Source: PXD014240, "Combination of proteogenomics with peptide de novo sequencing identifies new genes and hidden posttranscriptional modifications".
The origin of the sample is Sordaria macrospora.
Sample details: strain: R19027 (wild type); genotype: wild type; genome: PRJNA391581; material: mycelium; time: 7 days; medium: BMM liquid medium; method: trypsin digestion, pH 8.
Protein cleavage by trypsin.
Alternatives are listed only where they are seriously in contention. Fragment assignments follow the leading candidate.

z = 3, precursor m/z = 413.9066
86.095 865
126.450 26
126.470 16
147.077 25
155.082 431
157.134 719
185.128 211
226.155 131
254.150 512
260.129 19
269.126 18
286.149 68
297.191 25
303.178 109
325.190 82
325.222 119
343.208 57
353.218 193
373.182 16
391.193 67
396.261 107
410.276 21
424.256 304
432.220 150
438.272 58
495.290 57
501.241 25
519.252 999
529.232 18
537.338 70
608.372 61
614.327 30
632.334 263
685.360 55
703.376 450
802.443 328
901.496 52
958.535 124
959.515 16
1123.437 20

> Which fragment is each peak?
147.077 is y1+ +Q; 303.178 is y2+ +R; 432.220 is y3+ +E; 519.252 is y4+ +S; 260.129 is y4++; 632.334 is y5+ +L; 703.376 is y6+ +A; 802.443 is y7+ +V; 901.496 is y8+ +V; 958.535 is y9+ +G; 185.128 is b2+ +AL; 438.272 is b5+ +PGV; 537.338 is b6+ +V; 608.372 is b7+ +A; 286.149 is y2-NH3+; 501.241 is y4-H2O+; 614.327 is y5-H2O+; 685.360 is y6-H2O+; 157.134 is a2+; 410.276 is a5+; 155.082 is internal-PG; 254.150 is internal-PGV; 353.218 is internal-PGVV; 373.182 is internal-SER; 424.256 is internal-PGVVA; 86.095 is imm(L/I)

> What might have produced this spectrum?
ALPGVVALSERQ
Confidence: near certain, 99%
Competing matches: none close

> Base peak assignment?
That peak, m/z 519.252, is y4+: the last 4 residues (SERQ), charge 1+.

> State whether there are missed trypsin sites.
The missed-cleavage count is 1, with no cut after R11.